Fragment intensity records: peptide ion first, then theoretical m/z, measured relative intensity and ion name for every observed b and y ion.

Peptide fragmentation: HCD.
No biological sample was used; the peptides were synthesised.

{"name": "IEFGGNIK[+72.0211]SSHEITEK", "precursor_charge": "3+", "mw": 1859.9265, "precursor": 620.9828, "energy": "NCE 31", "Mz": [147.113,243.134,276.155,310.169,377.203,390.202,422.214,490.287,565.788,618.288,679.352,707.862,736.373,756.389,809.907,843.421,857.918,874.429,930.453,1130.569,1242.611,1243.653,1414.717,1471.739], "i": [0.35,1.00,0.12,0.04,0.20,0.18,0.07,0.10,0.08,0.01,0.04,0.13,0.27,0.05,0.59,0.11,0.06,0.20,0.41,0.26,0.05,0.19,0.01,0.02], "annotation": ["y1","b2","y2","y5++","y3","b3","y7++","y4","y9++","b6","y11++","y12++","y13++","y6","y14++","y7","b15++","y15++","y8","y9","b11","y10","y12","y13"]}

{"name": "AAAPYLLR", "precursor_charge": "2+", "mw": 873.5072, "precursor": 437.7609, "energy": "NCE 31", "Mz": [143.081,175.119,214.119,282.679,288.203,311.171,331.205,366.724,401.287,564.350,587.319,661.403,700.403,732.440,803.477], "i": [0.90,0.54,0.19,0.02,0.09,0.12,0.78,0.09,0.20,0.32,0.01,1.00,0.01,0.35,0.04], "annotation": ["b2","y1","b3","y4++","y2","b4","y5++","y6++","y3","y4","b6","y5","b7","y6","y7"]}

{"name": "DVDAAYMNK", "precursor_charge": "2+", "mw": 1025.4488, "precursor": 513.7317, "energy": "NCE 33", "Mz": [147.113,215.103,261.156,330.130,392.196,401.167,472.204,555.260,626.297,697.334,812.361], "i": [0.33,0.54,0.56,0.32,0.44,0.08,0.02,0.39,0.36,0.36,1.00], "annotation": ["y1","b2","y2","b3","y3","b4","b5","y4","y5","y6","y7"]}

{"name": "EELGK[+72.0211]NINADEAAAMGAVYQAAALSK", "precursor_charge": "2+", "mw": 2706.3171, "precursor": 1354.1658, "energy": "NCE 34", "Mz": [147.113,234.145,259.092,347.229,418.266,489.303,560.340,688.399,851.462,950.531,1078.589,1209.630,1280.667,1351.704,1851.891], "i": [0.42,0.58,0.57,0.51,0.65,0.50,0.40,0.37,1.00,0.50,0.61,0.76,0.41,0.56,0.34], "annotation": ["y1","y2","b2","y3","y4","y5","y6","y7","y8","y9","y11","y12","y13","y14","y19"]}

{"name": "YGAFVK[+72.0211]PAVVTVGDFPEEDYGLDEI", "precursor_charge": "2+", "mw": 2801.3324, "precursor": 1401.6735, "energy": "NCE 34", "Mz": [221.092,292.129,439.198,538.266,738.382,1005.540,1179.505], "i": [0.81,1.00,0.57,0.60,0.74,0.27,0.25], "annotation": ["b2","b3","b4","b5","b6","b9","y10"]}

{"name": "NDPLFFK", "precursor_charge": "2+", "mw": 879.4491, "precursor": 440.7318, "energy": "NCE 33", "Mz": [147.113,230.077,294.181,326.197,327.130,440.214,441.250,554.334,651.386,766.413], "i": [0.63,0.29,0.85,0.32,0.06,0.03,1.00,0.52,0.69,0.04], "annotation": ["y1","b2","y2","y5++","b3","b4","y3","y4","y5","y6"]}

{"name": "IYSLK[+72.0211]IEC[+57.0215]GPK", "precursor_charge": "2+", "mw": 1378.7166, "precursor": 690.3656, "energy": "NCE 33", "Mz": [147.113,244.166,277.155,301.187,364.187,460.260,477.271,677.387,903.460,1079.544], "i": [0.27,0.45,1.00,0.64,0.52,0.05,0.04,0.04,0.07,0.13], "annotation": ["y1","y2","b2","y3","b3","b7++","b4","b5","y7","b8"]}

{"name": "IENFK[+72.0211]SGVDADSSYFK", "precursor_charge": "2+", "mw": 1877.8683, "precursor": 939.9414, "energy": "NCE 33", "Mz": [147.113,243.134,294.181,357.177,457.245,504.245,544.277,631.309,746.336,761.857,817.373,818.878,848.415,932.400,1031.468,1062.510,1088.490,1133.547,1175.521,1375.638,1522.706], "i": [0.20,0.38,0.31,0.52,0.17,0.07,0.15,0.34,0.11,0.07,0.26,0.07,0.04,0.29,0.09,0.06,0.41,0.12,1.00,0.28,0.08], "annotation": ["y1","b2","y2","b3","y3","b4","y4","y5","y6","y13++","y7","y14++","b7","y8","y9","b9","y10","b10","y11","y12","y13"]}

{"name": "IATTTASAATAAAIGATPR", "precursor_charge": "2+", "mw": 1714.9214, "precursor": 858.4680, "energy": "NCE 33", "Mz": [175.119,185.128,272.172,286.176,373.219,387.224,414.240,444.257,488.271,501.278,559.309,614.362,646.341,665.360,685.399,717.378,756.436,766.407,788.415,827.473,889.463,928.521,999.558,1031.537,1070.595,1157.627,1228.664,1329.712,1430.760,1531.807,1602.845], "i": [0.10,0.20,0.16,0.11,0.10,0.03,0.02,0.04,0.02,0.31,0.02,0.14,0.01,0.01,0.23,0.02,0.37,0.01,0.02,0.37,0.01,0.65,0.80,0.01,0.52,1.00,0.58,0.34,0.10,0.05,0.01], "annotation": ["y1","b2","y2","b3","y3","b4","y9++","y4","b5","y5","b6","y6","b7","y15++","y7","b8","y8","y17++","b9","y9","b10","y10","y11","b12","y12","y13","y14","y15","y16","y17","y18"]}

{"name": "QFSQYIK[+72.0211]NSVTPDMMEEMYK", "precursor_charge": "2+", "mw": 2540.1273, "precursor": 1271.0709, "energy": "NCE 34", "Mz": [147.113,276.134,310.176,363.166,441.217,491.225,570.259,654.288,699.302,767.372,830.342,961.383,967.488,1076.410,1173.463,1274.510,1373.579,1460.611,1574.654,1774.770], "i": [0.18,0.23,0.29,0.41,0.25,0.13,0.33,0.13,0.27,0.08,0.23,0.34,0.04,0.09,1.00,0.48,0.15,0.19,0.19,0.17], "annotation": ["y1","b2","y2","b3","y3","b4","y4","b5","y5","b6","y6","y7","b7","y8","y9","y10","y11","y12","y13","y14"]}

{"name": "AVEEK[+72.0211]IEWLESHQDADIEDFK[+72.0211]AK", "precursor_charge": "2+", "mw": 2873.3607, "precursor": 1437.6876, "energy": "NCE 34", "Mz": [147.113,171.113,218.150,300.155,418.266,429.198,565.334,629.314,680.361,742.398,809.404,871.441,922.488,1002.471,1037.515,1057.520,1108.552,1223.579,1223.592,1351.638,1352.635,1488.697,1575.729,1704.771,1817.855], "i": [0.17,0.44,0.54,0.56,0.98,0.54,1.00,0.73,0.67,0.42,0.30,0.49,0.52,0.13,0.34,0.23,0.33,0.36,0.36,0.23,0.19,0.32,0.43,0.32,0.15], "annotation": ["y1","b2","y2","b3","y3","b4","y4","b5","y5","b6","y6","b7","y7","y16++","y8","b8","y9","y10","y19++","y11","y21++","y12","y13","y14","y15"]}

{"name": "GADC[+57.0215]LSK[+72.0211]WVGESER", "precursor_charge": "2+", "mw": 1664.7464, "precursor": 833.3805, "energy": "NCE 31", "Mz": [129.066,175.119,244.093,304.162,391.194,404.123,520.236,575.280,577.258,604.240,676.326,681.803,804.356,804.870,862.405,1062.521,1149.553,1262.638], "i": [0.14,0.84,0.25,0.17,0.32,0.03,0.12,0.06,0.99,0.01,0.81,0.01,0.12,0.02,1.00,0.38,0.89,0.12], "annotation": ["b2","y1","b3","y2","y3","b4","y4","y9++","y5","b6","y6","b12++","b7","y13++","y7","y8","y9","y10"]}